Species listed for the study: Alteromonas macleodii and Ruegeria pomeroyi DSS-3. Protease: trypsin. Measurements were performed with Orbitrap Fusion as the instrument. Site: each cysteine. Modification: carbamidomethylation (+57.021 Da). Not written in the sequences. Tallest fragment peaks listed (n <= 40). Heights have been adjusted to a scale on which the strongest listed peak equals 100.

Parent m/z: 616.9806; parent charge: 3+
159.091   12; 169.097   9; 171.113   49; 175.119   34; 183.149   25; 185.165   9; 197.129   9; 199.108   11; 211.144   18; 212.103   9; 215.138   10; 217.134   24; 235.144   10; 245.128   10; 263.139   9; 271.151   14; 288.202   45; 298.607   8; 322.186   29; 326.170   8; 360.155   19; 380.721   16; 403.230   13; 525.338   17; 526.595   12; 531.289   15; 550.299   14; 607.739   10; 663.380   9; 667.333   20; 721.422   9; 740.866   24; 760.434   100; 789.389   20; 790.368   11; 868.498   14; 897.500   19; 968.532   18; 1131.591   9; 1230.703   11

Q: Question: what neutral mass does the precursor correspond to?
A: Take the m/z, subtract 1.00728, multiply what remains by 3, and you get 1847.920 Da.

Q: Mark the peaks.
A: 175.119 -> y1 +R; 322.186 -> y2 +F; 550.299 -> y4 +VE; 663.380 -> y5 +L; 760.434 -> y6 +P; 380.721 -> y6++; 897.500 -> y7 +H; 968.532 -> y8 +A; 1131.591 -> y9 +Y; 667.333 -> y11++ +DS; 740.866 -> y12++ +F; 789.389 -> y13++ +P; 526.595 -> y13+++; 171.113 -> b2 +GI; 183.149 -> internal PL-CO; 197.129 -> internal IT-H2O; 199.108 -> internal TP; 211.144 -> internal PL; 215.138 -> internal IT; 217.134 -> internal PF-CO; 245.128 -> internal PF; 360.155 -> internal PFD

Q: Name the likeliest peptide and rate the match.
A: GITPFDSYAHPLVEFR
Reliability: 99%